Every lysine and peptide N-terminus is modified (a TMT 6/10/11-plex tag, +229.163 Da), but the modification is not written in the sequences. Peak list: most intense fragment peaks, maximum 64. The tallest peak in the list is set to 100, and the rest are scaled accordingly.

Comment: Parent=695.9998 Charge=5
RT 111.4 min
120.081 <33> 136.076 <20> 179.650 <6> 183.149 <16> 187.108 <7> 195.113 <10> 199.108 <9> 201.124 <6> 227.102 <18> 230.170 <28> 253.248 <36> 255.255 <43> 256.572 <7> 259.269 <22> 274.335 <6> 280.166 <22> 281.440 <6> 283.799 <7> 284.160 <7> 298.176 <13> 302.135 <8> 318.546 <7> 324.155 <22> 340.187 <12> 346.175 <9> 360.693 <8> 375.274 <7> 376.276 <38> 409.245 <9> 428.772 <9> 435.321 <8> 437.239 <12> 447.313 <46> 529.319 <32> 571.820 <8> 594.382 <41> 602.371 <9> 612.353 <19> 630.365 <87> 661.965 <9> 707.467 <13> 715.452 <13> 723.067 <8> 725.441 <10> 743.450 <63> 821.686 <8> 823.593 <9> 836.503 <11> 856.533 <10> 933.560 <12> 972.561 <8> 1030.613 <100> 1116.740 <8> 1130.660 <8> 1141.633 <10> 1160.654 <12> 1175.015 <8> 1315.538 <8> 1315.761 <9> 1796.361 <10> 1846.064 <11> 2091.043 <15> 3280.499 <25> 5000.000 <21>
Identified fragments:
376.28 y1
447.31 y2
594.38 y3
707.47 y4
836.50 y5
933.56 y6
1030.61 y7
529.32 b3
630.37 b4
743.45 b5
856.53 b6
612.35 b4-H2O
725.44 b5-H2O
1141.63 b9-H2O
602.37 a4
715.45 a5
187.11 internal SV
195.11 internal PP
199.11 internal TP
201.12 internal LS
227.10 internal PE
280.17 internal PLS-H2O
298.18 internal PLS
302.14 internal SVD
324.16 internal PPE
340.19 internal PEL
437.24 internal LPPE
120.08 imm F
136.08 imm Y
230.17 cleaved tag
Candidate peptides:
  IADTILDSTPLSIYSVDSVLLPPELFAK	0.90
Mods: only the fixed ones | Elemental formula: C156[13C]8H265N31[15N]2O48 | Monoisotopic mass: 3474.9519 Da | Share of listed intensity explained: 65% | Cleavages seen: 11 of 27 | Source protein: Fasciclin-like arabinogalactan protein 10 (KIW84_033783, A0A9D4XWT6) | Protein positions: 304-331 | Neutral mass: 3474.963 Da | Residues the ladder does not order: I1-D3, D7-L21

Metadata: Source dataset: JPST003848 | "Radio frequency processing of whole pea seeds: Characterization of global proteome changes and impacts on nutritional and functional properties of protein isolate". Sample organism: Lathyrus oleraceus subsp. oleraceus. The sample: material: seed protein isolate. Protein cleavage by trypsin. For these measurements the instrument was Q Exactive.